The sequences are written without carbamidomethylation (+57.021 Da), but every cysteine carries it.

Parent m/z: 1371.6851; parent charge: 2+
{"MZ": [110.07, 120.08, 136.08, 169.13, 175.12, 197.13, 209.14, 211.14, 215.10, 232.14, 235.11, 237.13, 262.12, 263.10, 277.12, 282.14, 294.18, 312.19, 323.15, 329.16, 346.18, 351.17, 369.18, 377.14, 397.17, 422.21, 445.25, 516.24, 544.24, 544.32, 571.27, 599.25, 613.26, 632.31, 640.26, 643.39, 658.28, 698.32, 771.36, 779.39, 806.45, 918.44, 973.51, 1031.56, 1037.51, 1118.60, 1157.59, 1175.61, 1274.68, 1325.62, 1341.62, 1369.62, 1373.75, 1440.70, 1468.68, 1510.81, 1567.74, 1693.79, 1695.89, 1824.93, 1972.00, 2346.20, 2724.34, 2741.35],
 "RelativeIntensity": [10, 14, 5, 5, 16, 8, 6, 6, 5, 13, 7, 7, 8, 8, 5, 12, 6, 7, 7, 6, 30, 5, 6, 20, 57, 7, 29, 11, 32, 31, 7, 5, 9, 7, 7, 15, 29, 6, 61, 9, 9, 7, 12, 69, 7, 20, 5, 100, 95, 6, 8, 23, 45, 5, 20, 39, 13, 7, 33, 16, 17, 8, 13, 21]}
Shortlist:
* [-17.0265]-QAVDFNIFEGQHVVGSPQYVVVNGR, 99%
Modifications: cyclisation to pyroglutamate on the N-terminus
Chemical formula: C124H184N34O37
Error: -0.2 ppm
Matched intensity: 86%
Bonds covered: 20 of 24
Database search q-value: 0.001
Protein's organism: Spodoptera frugiperda
Residues whose order the peaks leave open: Q1-V3, G10-Q11, P17-Q18
Marked peaks:
175.12: y1+
232.14: y2+
346.18: y3+
445.25: y4+
544.32: y5+
643.39: y6+
806.45: y7+
1031.56: y9+
1118.60: y10+
1175.61: y11+
1274.68: y12+
1373.75: y13+
1510.81: y14+
1695.89: y16+
1824.93: y17+
1972.00: y18+
2346.20: y21+
282.14: b3+
397.17: b4+
544.24: b5+
658.28: b6+
771.36: b7+
918.44: b8+
1369.62: b12+
1468.68: b13+
1567.74: b14+
329.16: y3-NH3+
1693.79: b16-H2O+
369.18: a4+
516.24: a5+
1341.62: a12+
1440.70: a13+
209.14: internal-HV-CO
235.11: internal-DF-CO
237.13: internal-HV
262.12: internal-FN
263.10: internal-DF
277.12: internal-FE
323.15: internal-GQH
377.14: internal-DFN
422.21: internal-GQHV
110.07: immonium H
120.08: immonium F
136.08: immonium Y

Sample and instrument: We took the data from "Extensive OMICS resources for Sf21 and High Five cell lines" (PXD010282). The study's record names Spodoptera frugiperda and Trichoplusia ni. Sample conditions: strain: Sf21; material: cells; extract: tryptic peptides, high pH reversed-phase prefractionated; method: MaxQuant Andromeda peak list, HCD FTMS. Enzyme used for proteolysis: trypsin. These are deconvoluted peaks, so an ion of higher charge, the precursor included, can appear at its 1+ m/z.